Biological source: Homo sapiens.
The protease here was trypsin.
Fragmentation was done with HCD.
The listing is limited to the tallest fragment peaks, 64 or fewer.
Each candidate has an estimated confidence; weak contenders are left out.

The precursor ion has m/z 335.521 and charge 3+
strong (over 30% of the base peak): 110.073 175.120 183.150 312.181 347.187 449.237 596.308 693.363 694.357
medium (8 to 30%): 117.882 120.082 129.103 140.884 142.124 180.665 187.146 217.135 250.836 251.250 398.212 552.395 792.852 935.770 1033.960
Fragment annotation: 175.120 -> y1 +R; 312.181 -> y2 +H; 449.237 -> y3 +H; 596.308 -> y4 +F; 693.363 -> b6; 347.187 -> b6^2; 183.150 -> a2; 110.073 -> Imm-H; 120.082 -> Imm-F
ID: PLTPFHHR (0.98)
Intensity explained: 70% | Source protein: Mediator of RNA polymerase II transcription subunit 13 (MED13, Q9UHV7) | Protein positions: 472-479 | Order taken from the database: P1-P4